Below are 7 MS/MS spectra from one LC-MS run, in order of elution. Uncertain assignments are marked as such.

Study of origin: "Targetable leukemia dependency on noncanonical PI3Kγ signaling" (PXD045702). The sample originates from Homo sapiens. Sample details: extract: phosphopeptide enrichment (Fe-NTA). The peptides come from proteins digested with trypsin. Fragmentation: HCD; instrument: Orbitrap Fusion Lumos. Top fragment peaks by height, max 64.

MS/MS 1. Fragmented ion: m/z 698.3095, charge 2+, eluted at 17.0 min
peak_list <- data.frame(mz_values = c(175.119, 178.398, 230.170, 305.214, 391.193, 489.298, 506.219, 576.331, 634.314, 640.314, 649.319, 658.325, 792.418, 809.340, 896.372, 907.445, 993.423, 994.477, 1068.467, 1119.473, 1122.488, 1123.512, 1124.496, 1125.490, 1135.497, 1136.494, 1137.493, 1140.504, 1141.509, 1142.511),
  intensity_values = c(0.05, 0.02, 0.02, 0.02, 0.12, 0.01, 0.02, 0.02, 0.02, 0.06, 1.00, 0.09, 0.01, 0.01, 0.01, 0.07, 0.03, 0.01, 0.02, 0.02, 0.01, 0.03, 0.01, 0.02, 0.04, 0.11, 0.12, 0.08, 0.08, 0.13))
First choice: [+304.2071]-PSSFS[+79.9663]DSER [95%]
Explained peaks:
175.119 → y1
305.214 → cleaved tag
391.193 → y3
489.298 → b2
506.219 → y4
576.331 → b3
649.319 → parent-H3PO4^2
792.418 → b5-H3PO4
809.340 → y7-H3PO4
896.372 → y8-H3PO4
907.445 → b6-H3PO4
994.477 → b7-H3PO4
1123.512 → b8-H3PO4

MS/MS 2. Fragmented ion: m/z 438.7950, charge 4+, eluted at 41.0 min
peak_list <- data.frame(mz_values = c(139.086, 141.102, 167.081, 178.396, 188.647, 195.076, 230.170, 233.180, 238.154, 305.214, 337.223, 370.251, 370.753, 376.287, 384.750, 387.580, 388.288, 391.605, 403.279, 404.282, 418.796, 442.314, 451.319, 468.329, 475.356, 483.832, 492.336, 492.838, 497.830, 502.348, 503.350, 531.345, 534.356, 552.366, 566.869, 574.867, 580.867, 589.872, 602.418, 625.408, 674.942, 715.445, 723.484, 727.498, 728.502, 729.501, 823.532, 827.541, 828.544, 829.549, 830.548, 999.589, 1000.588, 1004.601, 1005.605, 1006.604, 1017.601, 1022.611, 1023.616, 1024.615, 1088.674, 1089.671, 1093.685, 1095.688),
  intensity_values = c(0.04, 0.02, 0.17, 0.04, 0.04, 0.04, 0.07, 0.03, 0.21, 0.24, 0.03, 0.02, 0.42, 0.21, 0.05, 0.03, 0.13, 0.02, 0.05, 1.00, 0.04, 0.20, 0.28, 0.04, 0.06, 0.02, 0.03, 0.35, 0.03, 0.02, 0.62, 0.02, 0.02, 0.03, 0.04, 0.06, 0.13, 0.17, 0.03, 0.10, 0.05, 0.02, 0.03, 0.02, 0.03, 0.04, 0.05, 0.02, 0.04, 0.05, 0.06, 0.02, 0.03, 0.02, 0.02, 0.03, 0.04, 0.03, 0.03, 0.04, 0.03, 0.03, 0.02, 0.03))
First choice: [+304.2071]-VVVS[-18.0106]PTK[+304.2071]K[+304.2071] [80%] / [+304.2071]-VVVSPT[-18.0106]K[+304.2071]K[+304.2071] [10%]
The site of the modification is ambiguous.
Explained peaks, taking the likeliest candidate:
139.086 → internal-S[-18.0106]P-CO
167.081 → internal-S[-18.0106]P
305.214 → cleaved tag
376.287 → a1
404.282 → b1
442.314 → y2^2
451.319 → y1
475.356 → a2
483.832 → y3-H2O^2
492.838 → y3^2
503.350 → b2
534.356 → internal-TK[+304.2071]
566.869 → y5-H2O^2
602.418 → b3
625.408 → y6^2
674.942 → y7^2

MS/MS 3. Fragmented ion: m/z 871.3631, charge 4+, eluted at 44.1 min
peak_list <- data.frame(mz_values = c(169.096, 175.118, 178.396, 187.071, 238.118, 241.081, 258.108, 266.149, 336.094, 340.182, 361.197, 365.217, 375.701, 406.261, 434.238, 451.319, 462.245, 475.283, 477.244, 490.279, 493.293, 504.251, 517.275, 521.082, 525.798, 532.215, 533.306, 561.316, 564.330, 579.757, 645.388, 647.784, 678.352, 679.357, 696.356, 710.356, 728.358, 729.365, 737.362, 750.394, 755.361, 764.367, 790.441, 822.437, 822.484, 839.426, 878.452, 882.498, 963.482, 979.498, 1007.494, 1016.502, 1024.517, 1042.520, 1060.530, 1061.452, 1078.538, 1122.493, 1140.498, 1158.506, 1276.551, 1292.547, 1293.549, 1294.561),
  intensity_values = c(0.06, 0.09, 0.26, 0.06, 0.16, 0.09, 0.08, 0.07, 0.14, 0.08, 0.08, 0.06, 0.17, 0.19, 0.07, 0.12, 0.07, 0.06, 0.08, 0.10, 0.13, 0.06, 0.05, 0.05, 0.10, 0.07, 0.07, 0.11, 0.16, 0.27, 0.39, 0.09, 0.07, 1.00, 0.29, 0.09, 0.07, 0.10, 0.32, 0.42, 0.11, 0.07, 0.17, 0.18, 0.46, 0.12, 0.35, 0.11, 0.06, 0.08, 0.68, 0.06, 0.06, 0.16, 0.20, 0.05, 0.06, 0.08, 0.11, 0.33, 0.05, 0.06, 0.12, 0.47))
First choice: [+304.2071]-TSADAQEPAS[+79.9663]PVVS[+79.9663]PQQS[+79.9663]PPTS[+79.9663]PHTWR [90%] / [+304.2071]-TSADAQEPAS[+79.9663]PVVS[+79.9663]PQQS[+79.9663]PPT[+79.9663]SPHTWR [10%]
The site of the modification is ambiguous.
Explained peaks, taking the likeliest candidate:
169.096 → internal-PA
175.118 → y1
187.071 → internal-AD
258.108 → internal-QE
336.094 → internal-PAS[+79.9663]
361.197 → y2
406.261 → b1
462.245 → y3
475.283 → b2-H2O
493.293 → b2
532.215 → internal-PAS[+79.9663]PV
564.330 → b3
579.757 → y9^2
679.357 → b4
696.356 → y5
750.394 → b5
878.452 → b6
963.482 → y8-H3PO4
979.498 → a7
1007.494 → b7
1060.530 → y9-H3PO4
1061.452 → y8
1140.498 → y9-H2O
1158.506 → y9

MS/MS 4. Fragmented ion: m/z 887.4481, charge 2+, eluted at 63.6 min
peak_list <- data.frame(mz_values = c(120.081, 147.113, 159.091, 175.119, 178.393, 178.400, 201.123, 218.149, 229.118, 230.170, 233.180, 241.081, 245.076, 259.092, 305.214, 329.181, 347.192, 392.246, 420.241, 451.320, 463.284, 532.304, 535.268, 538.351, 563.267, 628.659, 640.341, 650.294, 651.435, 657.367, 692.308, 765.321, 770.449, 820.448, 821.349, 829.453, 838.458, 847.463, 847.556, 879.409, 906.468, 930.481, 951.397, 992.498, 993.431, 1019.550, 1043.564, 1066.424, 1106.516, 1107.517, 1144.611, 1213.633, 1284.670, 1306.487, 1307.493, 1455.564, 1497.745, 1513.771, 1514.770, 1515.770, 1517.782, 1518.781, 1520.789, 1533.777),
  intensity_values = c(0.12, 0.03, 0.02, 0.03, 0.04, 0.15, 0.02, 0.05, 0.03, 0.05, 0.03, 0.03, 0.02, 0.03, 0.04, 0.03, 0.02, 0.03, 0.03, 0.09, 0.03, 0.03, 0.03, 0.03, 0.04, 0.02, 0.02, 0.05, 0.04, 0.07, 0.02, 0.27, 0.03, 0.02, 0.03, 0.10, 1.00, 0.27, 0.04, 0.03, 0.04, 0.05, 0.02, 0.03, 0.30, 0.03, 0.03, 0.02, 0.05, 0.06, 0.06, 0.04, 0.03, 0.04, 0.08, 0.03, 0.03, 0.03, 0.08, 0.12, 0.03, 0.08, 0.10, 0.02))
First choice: [+304.2071]-SAS[+79.9663]TLC[+57.0215]LPSVGAAR [98%]
Explained peaks:
175.119 → y1
305.214 → cleaved tag
392.246 → b1
463.284 → b2
532.304 → b3-H3PO4
640.341 → y7-NH3
657.367 → y7
770.449 → y8
838.458 → parent-H3PO4^2
906.468 → b6-H3PO4
930.481 → y9
1019.550 → b7-H3PO4
1043.564 → y10
1144.611 → y11
1213.633 → y12-H3PO4
1284.670 → y13-H3PO4

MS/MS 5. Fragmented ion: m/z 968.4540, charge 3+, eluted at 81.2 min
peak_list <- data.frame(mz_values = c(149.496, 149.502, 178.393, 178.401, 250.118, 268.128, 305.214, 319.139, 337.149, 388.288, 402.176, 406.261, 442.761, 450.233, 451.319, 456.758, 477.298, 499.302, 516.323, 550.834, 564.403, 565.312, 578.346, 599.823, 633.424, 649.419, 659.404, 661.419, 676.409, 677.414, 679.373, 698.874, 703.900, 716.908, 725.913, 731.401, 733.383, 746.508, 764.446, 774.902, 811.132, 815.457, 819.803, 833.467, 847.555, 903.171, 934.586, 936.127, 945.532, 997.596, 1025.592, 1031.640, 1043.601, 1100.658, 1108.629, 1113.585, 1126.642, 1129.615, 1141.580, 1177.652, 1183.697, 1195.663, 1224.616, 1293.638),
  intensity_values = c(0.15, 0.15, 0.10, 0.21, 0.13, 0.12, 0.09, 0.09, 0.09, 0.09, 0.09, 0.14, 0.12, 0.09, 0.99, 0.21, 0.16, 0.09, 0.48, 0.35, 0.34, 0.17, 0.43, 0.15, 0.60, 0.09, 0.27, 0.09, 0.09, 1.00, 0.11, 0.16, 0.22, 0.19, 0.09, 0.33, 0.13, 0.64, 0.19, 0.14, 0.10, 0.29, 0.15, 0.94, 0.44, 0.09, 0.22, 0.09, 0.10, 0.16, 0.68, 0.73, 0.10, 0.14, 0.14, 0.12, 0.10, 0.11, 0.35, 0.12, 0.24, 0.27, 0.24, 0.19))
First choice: [+304.2071]-TATVSS[+79.9663]PLT[+79.9663]SPTS[+79.9663]PSTLS[+79.9663]LK[+304.2071] [60%] / [+304.2071]-TATVSS[+79.9663]PLTS[+79.9663]PT[+79.9663]SPSTLS[+79.9663]LK[+304.2071] [25%] / [+304.2071]-TATVSS[+79.9663]PLTSPT[+79.9663]S[+79.9663]PSTLS[+79.9663]LK[+304.2071] [10%]
The site of the modification is ambiguous.
Explained peaks, taking the likeliest candidate:
305.214 → cleaved tag
406.261 → b1
451.319 → y1
477.298 → b2
516.323 → y7-H3PO4^2
564.403 → y2
565.312 → y7^2
578.346 → b3
599.823 → y8-H3PO4^2
633.424 → y3-H3PO4
649.419 → a4
659.404 → b4-H2O
677.414 → b4
698.874 → y10-H3PO4^2
731.401 → y3
746.508 → y4-H3PO4
764.446 → b5
833.467 → b6-H3PO4
847.555 → y5-H3PO4
934.586 → y6-H3PO4
945.532 → y5
1031.640 → y7-H3PO4
1043.601 → b8-H3PO4
1113.585 → a8
1129.615 → y7
1141.580 → b8
1224.616 → b9-H3PO4

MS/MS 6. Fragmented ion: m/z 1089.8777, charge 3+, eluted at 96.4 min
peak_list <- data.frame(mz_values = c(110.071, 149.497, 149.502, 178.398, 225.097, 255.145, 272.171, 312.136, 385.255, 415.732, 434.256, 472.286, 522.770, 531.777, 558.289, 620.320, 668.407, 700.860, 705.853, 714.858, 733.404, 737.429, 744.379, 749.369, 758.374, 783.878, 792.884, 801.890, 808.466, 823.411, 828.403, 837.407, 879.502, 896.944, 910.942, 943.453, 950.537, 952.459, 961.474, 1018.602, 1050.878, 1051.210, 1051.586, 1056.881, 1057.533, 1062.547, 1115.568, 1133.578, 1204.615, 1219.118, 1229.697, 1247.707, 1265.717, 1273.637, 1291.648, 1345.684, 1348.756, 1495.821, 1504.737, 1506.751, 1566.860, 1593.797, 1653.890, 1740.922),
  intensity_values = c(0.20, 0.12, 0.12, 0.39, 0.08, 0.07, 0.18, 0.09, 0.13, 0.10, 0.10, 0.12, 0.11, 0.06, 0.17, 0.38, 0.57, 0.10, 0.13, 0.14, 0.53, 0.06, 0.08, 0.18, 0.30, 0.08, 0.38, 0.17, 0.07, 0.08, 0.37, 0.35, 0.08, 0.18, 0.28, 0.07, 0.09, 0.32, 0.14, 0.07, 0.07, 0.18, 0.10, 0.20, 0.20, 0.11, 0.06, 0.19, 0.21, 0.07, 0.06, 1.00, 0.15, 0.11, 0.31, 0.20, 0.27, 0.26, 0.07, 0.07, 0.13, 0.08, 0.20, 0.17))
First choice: [+304.2071]-EADLPMTAASHSSAFTPVTAAAS[+79.9663]PVSLPR via the M+1 peak [99%]
Explained peaks:
110.071 → H immonium
225.097 → internal-SH
255.145 → y2-NH3
272.171 → y2
385.255 → y3
434.256 → b1
472.286 → y4
620.320 → b3
668.407 → y6
705.853 → b11-H2O^2
714.858 → b11^2
733.404 → b4
737.429 → y7-H3PO4
749.369 → b12-H2O^2
758.374 → b12^2
792.884 → b13-H2O^2
801.890 → b13^2
808.466 → y8-H3PO4
828.403 → b14-H2O^2
837.407 → b14^2
879.502 → y9-H3PO4
910.942 → b15^2
950.537 → y10-H3PO4
952.459 → b16-H2O^2
961.474 → b16^2
1051.586 → y11-H3PO4
1056.881 → parent-H3PO4^3
1062.547 → b7
1115.568 → b8-H2O
1133.578 → b8
1204.615 → b9
1247.707 → y13-H3PO4
1273.637 → b10-H2O
1291.648 → b10
1345.684 → y13
1348.756 → y14-H3PO4
1495.821 → y15-H3PO4
1566.860 → y16-H3PO4
1593.797 → y15
1653.890 → y17-H3PO4
1740.922 → y18-H3PO4

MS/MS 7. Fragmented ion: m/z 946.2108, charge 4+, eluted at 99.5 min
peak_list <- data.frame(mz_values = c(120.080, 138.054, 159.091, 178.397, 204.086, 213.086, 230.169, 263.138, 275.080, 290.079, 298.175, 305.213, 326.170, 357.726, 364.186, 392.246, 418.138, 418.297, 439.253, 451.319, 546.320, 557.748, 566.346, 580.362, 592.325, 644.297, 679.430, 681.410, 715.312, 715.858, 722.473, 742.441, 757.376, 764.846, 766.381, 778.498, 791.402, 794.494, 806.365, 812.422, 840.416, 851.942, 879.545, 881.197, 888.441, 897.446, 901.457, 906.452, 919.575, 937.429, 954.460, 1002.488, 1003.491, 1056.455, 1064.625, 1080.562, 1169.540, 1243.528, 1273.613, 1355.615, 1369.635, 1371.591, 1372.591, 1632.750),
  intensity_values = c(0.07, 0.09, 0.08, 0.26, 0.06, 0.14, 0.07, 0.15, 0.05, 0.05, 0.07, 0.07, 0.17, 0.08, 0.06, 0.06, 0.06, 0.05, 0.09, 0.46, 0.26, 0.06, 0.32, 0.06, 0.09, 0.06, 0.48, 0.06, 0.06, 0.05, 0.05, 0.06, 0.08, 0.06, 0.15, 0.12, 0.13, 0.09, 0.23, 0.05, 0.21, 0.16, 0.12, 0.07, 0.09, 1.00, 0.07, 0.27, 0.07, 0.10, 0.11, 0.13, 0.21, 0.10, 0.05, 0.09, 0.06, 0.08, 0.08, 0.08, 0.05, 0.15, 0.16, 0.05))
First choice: [+304.2071]-SAT[+79.9663]PVNC[+57.0215]EQPDILVSST[+79.9663]PINEGQTVLDK[+304.2071] via the M+1 peak [30%] / [+304.2071]-SAT[+79.9663]PVNC[+57.0215]EQPDILVS[+79.9663]STPIN[+0.9840]EGQTVLDK[+304.2071] [25%] / [+304.2071]-SAT[+79.9663]PVNC[+57.0215]EQPDILVS[+79.9663]STPINEGQTVLDK[+304.2071] via the M+1 peak [20%] / [+304.2071]-SAT[+79.9663]PVNC[+57.0215]EQPDILVSS[+79.9663]TPINEGQTVLDK[+304.2071] via the M+1 peak [15%]
Explained peaks, taking the likeliest candidate:
305.213 → cleaved tag
326.170 → internal-PDI
392.246 → b1
418.138 → internal-C[+57.0215]EQ
439.253 → internal-PDIL
451.319 → y1
546.320 → b3-H3PO4
566.346 → y2
644.297 → b3
679.430 → y3
742.441 → b5-H3PO4
778.498 → y4
812.422 → a5
840.416 → b5
879.545 → y5
937.429 → b6-NH3
954.460 → b6
1064.625 → y7
1243.528 → b8
1273.613 → b9-H3PO4
1371.591 → b9
1372.591 → b9 M+1